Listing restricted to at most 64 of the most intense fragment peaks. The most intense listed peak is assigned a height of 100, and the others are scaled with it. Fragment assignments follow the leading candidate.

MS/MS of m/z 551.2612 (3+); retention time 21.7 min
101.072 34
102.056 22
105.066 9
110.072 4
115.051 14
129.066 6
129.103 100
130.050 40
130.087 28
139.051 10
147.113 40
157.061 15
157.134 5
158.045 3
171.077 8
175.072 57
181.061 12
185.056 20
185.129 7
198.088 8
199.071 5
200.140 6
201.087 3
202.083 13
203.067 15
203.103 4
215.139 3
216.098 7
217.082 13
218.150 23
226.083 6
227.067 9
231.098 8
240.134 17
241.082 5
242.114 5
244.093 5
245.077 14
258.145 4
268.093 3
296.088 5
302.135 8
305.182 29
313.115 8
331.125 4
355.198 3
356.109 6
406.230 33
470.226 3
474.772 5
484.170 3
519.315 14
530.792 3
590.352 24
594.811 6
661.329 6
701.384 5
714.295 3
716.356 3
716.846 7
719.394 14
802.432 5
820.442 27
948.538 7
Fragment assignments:
ion	m/z
y1-18	129.103
a2	175.072
y1	147.113
Q immonium	101.072
y4	406.230
y3	305.182
y1-17	130.087
y8	820.442
y6	590.352
y2	218.150
E immonium	102.056
b2-18	185.056
EK-18 internal	240.134
b2	203.067
y5	519.315
y7	719.394
DE internal	245.077
DE-28 internal	217.082
DE-18 internal	227.067
SQ-18 internal	198.088
b3-18	313.115
TE internal	231.098
TEA internal	302.135
SQ internal	216.098
y13-17^2	716.846
y9	948.538
AL internal	185.129
y12^2	661.329
y2-18	200.140
y11-18^2	594.811
QD internal	244.093
y9^2	474.772
y7-18	701.384
AL-28 internal	157.134
y8-18	802.432
EK internal	258.145
TE-28 internal	203.103
b3	331.125
LT internal	215.139
y13-18^2	716.356
EA internal	201.087
Candidates: {"DSQDEEKTEALTSAK": "high, 99%"}
Modified residues: none | Chemical formula: C66H110N18O31 | Calculated mass: 1650.7584 Da | Backbone bonds with an ion: 11 of 14 | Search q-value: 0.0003 | Measured neutral mass: 1650.762 Da | Order not fixed by the main ion series: D1-S2, D4-E6

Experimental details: The specimen is from Equus caballus. Recorded for this sample: material: synovial fluid; extract: native (no depletion). Protease used: trypsin. Data acquired on Q Exactive.